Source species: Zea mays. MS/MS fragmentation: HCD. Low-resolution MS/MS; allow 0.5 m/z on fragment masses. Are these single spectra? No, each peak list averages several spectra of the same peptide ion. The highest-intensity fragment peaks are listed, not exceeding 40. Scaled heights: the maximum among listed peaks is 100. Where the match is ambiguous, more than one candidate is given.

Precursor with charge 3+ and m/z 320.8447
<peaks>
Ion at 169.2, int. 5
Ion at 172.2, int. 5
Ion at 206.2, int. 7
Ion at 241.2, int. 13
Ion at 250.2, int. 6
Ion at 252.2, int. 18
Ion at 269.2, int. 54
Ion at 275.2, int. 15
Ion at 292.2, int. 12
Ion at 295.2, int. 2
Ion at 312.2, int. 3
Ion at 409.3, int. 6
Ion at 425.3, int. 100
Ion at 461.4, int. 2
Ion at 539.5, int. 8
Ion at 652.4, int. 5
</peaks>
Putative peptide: HGPLMHLR
Estimated confidence: likely
Explained peaks:
y(7) 3+ or b(3)-NH3	275.2
b(3)	292.2
y(3)	425.3
y(5)-NH3	652.4